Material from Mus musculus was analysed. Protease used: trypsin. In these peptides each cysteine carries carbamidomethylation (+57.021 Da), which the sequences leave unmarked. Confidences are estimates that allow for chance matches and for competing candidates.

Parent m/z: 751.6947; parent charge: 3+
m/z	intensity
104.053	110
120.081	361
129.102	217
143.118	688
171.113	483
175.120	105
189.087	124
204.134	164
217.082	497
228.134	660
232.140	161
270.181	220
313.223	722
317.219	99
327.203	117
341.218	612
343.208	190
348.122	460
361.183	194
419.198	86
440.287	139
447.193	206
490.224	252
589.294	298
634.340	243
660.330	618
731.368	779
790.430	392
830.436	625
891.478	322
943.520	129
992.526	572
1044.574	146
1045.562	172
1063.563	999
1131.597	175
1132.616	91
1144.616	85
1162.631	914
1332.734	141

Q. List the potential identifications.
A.
* SEMVLADDNFSTIVAAVEEGR (0.99)

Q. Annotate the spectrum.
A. 104.053 = M immonium, 120.081 = F immonium, 175.120 = y1, 189.087 = a2, 217.082 = b2, 232.140 = y2, 341.218 = int. VAAV, 348.122 = b3, 361.183 = y3, 419.198 = a4, 447.193 = b4, 490.224 = y4, 589.294 = y5, 660.330 = y6, 731.368 = y7, 830.436 = y8, 943.520 = y9, 1044.574 = y10, 1131.597 = y11